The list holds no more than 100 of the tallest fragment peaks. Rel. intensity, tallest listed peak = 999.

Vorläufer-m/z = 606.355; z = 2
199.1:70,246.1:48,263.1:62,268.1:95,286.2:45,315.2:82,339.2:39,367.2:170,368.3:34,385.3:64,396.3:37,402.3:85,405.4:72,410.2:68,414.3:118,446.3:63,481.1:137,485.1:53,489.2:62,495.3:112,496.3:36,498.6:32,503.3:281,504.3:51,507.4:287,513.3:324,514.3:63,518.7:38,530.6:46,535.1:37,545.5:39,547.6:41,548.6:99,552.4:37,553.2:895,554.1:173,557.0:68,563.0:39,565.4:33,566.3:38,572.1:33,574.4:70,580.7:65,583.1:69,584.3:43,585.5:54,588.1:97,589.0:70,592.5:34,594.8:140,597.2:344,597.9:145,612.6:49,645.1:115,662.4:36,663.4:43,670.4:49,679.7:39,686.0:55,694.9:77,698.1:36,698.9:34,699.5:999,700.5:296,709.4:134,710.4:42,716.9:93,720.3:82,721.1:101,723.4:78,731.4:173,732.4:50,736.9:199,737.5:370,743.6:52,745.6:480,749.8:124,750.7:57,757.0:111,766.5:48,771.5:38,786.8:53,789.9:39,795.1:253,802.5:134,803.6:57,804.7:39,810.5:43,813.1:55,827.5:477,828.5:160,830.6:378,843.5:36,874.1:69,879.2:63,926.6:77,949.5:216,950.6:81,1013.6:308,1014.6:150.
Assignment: VVSVQPLSGVAR
Assignment confidence: very strong
Other candidates: -
Modifications: none
Intensity explained: 39%
Cleavages seen: 7 of 11
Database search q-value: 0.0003
From protein: U3 small nucleolar RNA-associated protein 22 (CHLRE_07g332800v5, A0A2K3DK03)
Protein positions: 830-841
Residues the ladder does not order: P6-L7, G9-V10, A11-R12
Peak annotations: b2 (199.1), y2 (246.1), b3-H2O (268.1), b3 (286.2), b4-H2O (367.2), b4-H2O iso1 (368.3), y4 (402.3), y8++ (414.3), y5 (489.2), b5-H2O (495.3), y10++ (507.4), b5 (513.3), b5 iso1 (514.3), precursor-H2O++ (597.2), y7 (699.5), y7 iso1 (700.5), b7 (723.4), y8 (827.5), y8 iso1 (828.5), y9 (926.6), b10-NH3 (949.5), b10-NH3 iso1 (950.6), y10 (1013.6), y10 iso1 (1014.6)

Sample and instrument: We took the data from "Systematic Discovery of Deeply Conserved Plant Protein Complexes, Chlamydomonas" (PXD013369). The sample was obtained from Chlamydomonas reinhardtii. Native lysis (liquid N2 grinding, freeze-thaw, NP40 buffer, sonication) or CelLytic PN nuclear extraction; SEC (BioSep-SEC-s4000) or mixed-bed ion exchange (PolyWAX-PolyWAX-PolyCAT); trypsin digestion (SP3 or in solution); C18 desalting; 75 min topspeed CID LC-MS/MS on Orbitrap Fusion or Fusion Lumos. Peptides were produced with trypsin as the protease. Low-resolution MS/MS; allow 0.5 m/z on fragment masses.